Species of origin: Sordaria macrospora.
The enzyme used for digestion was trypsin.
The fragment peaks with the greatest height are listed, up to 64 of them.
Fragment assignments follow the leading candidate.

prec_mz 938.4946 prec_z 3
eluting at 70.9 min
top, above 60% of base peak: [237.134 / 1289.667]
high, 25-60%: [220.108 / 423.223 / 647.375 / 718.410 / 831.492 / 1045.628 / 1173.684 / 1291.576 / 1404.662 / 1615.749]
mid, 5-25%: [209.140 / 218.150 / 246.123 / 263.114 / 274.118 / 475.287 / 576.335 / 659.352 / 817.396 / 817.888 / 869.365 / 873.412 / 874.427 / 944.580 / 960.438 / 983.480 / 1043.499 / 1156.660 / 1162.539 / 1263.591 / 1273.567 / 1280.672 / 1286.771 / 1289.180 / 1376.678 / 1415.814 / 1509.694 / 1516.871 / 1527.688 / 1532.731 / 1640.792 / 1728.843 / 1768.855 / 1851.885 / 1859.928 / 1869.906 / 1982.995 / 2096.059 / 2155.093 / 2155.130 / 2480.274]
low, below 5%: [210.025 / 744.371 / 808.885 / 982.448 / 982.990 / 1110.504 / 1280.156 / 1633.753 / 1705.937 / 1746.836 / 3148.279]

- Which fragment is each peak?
  237.134 b2, 1289.667 b25-H2O++, 831.492 y9, 718.410 y8, 423.223 internal PPLD, 1045.628 y11, 1173.684 y12, 647.375 y7, 1851.885 b17-H2O, 944.580 y10, 2155.130 y21, 1289.180 y25++, 576.335 y6, 209.140 a2, 2480.274 y24, 1280.672 y25-NH3++, 1286.771 y13, 659.352 b6, 1869.906 b17, 1156.660 y12-NH3, 1640.792 b15, 475.287 y5, 1768.855 b16, 1509.694 b14-H2O, 1982.995 b18, 983.480 b18-NH3++, 1415.814 y14, 2096.059 b19, 1516.871 y15, 218.150 y2, 1280.156 y25-H2O++, 982.990 b18-H2O++

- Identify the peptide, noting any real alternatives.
  VHPPLDPSHESTTEIQTLLAATGTVAK
Certainty: confident, 99%

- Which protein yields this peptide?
  Oxysterol-binding protein (SMACR_02977, A0A8S8ZZK9), residues 474 to 500.